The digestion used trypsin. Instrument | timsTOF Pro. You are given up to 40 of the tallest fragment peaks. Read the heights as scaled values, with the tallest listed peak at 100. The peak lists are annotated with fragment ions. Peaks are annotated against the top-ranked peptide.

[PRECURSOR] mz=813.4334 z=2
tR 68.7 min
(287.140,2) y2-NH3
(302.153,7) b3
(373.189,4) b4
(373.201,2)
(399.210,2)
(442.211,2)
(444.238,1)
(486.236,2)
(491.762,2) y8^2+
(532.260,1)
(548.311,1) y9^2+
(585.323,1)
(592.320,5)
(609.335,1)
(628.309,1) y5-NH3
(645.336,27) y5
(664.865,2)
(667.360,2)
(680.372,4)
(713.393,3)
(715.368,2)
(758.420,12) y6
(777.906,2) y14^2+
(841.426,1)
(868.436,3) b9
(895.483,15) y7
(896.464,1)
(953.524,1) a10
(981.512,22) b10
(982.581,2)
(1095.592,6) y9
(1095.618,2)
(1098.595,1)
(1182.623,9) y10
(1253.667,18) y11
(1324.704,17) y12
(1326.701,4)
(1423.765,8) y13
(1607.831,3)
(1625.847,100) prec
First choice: AMVAASLSHLPLMER (prob. 99%)
Chemical formula: C70H120N20O20S2
Error: +5.7 ppm
Backbone bonds with an ion: 10 of 14
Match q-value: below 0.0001
Protein match: Apolipoprotein M (A0A8D0DDP5)
Observed mass: 1624.852 Da